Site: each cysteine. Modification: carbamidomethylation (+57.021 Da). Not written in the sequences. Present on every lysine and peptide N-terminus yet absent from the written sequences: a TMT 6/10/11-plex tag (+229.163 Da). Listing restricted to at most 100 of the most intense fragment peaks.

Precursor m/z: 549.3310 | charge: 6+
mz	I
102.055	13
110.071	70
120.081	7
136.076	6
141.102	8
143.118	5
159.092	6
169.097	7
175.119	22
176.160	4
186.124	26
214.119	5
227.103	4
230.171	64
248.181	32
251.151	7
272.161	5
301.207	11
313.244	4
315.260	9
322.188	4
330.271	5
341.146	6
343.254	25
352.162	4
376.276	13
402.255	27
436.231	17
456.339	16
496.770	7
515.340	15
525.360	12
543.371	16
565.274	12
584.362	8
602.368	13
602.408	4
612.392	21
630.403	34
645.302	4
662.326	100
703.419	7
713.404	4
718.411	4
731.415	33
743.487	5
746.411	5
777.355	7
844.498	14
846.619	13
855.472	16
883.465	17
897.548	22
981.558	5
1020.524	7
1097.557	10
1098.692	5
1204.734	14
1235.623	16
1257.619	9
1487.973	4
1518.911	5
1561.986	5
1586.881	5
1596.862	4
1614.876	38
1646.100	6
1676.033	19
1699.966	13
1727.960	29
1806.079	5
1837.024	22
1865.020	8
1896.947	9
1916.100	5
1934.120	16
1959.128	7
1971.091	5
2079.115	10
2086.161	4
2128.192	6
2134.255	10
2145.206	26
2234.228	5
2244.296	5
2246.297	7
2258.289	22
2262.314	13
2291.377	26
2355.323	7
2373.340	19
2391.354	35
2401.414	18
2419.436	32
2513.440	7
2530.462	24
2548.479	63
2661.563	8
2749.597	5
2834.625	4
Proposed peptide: IISSIEQKEENKGGEDKLK, probability 0.99
Calculated monoisotopic mass: 3289.9471 Da | Precursor mass error: -1.5 ppm | Explained intensity: 33% | Source protein: 14-3-3 protein epsilon (YWHAE, P62258) | Species: Homo sapiens | Precursor neutral mass: 3289.942 Da | Order not shown by the fragments: G13-D16, K17-L18
Labelled peaks:
ion	m/z
imm(E)	102.055
intact tag	230.171
a1	315.260
b1	343.254
y1	376.276
b2	456.339
b3-H2O	525.360
b3	543.371
y10^3+	602.368
a4	602.408
b4-H2O	612.392
b4	630.403
b5	743.487
y3	846.619
y7	1204.734
y8	1561.986
y9	1676.033
y11-H2O	1916.100
y11	1934.120
y12	2291.377
y13-H2O	2401.414
y13	2419.436
y14-H2O	2530.462
y14	2548.479
y15	2661.563

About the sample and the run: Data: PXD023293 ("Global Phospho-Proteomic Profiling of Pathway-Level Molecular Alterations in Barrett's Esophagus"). Organism of origin: Homo sapiens. Experimental condition: material: esophageal biopsy; multiplexed: Barrett's esophagus, paired adjacent normal and non-Barrett's control biopsies. The peptides come from proteins digested with trypsin. Run on Q Exactive HF-X. Multiply charged fragments may be listed at their singly charged m/z, since the data were charge-deconvoluted.